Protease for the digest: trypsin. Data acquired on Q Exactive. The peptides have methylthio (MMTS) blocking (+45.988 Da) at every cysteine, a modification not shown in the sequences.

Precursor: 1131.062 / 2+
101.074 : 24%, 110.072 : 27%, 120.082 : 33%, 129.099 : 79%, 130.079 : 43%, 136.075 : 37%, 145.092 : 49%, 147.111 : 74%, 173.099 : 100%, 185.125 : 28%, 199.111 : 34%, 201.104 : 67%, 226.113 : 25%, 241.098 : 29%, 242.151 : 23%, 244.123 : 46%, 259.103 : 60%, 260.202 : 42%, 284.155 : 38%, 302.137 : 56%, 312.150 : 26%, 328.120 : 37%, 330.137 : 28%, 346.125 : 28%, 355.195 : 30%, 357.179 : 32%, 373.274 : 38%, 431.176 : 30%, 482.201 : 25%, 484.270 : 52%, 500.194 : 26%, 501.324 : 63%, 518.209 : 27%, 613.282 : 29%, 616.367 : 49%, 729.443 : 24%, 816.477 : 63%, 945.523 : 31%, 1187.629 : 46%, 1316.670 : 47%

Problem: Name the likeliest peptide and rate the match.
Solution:
1. TAEESLSNLENQESLDQLIK (confidence 99%)

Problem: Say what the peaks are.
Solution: 147.11 [y1], 260.20 [y2], 373.27 [y3], 616.37 [y5], 729.44 [y6], 816.48 [y7], 945.52 [y8], 1187.63 [y10], 1316.67 [y11], 302.14 [b3], 431.18 [b4], 518.21 [b5], 500.19 [b5-H2O], 613.28 [b6-H2O], 346.13 [int(EES)], 357.18 [int(NLE)]

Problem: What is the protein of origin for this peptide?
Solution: Mads box protein (KY290_022773, A0ABQ7V8E6), residues 70 to 89 (not unique: other genes encoding it, 1).

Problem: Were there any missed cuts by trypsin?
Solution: None present.

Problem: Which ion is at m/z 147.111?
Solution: Identity of m/z 147.111: y1 - the last residue (K), charge 1+.